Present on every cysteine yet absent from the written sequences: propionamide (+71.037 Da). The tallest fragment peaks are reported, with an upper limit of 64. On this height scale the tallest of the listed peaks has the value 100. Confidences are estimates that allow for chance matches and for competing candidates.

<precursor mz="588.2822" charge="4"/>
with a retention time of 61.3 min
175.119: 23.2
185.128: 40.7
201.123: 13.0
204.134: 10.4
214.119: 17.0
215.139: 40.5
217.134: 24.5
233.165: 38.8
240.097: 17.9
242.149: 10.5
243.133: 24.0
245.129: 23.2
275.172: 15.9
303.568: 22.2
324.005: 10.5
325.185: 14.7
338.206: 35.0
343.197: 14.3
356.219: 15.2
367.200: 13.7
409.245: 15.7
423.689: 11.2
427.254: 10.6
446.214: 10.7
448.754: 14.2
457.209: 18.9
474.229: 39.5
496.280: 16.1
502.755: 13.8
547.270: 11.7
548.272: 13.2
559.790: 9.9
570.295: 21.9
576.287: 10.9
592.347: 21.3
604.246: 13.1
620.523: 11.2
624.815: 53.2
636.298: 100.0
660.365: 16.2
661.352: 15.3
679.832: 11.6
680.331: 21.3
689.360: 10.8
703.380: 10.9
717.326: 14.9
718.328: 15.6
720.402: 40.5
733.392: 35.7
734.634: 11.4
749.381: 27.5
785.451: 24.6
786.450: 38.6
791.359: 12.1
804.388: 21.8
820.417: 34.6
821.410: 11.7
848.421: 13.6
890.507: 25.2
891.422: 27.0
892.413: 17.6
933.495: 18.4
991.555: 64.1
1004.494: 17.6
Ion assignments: 175.119 y1 +R; 474.229 y4 +PSD; 689.360 y6 +SK; 804.388 y7 +D; 891.422 y8 +S; 446.214 y8++; 1004.494 y9 +L; 502.755 y9++; 576.287 y10++ +F; 624.815 y11++ +P; 457.209 b4; 570.295 b5 +I; 717.326 b6 +M[+15.9949]; 679.832 y12-H2O++; 680.331 y12-NH3++; 604.246 internal-PMDIM[+15.9949]
First choice: IPMDIM[+15.9949]EQQPFLSDSKPSDR
Match probability: 0.95
Mods: oxidation on M6; Calculated mass: 2349.0981 Da; Share of listed intensity explained: 24%; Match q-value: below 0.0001; From protein: Electrogenic sodium bicarbonate cotransporter 1 (SLC4A4, Q9GL77); Protein positions: 1047-1066; Residues the ladder does not order: I1-D4, E7-Q9, S15-K16, P17-D19
Looks chimeric with: AITGIQAFVAGK/2 at m/z 588.34, with 185.128 b2; 204.134 y2; 275.172 y3; 343.197 b4; 592.347 y6; 720.402 y7; 890.507 y9; 991.555 y10

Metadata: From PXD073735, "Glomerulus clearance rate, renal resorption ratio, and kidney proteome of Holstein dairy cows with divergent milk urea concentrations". The sample was prepared from Bos taurus. Protease for the digest: trypsin. Instrument: Q Exactive HF.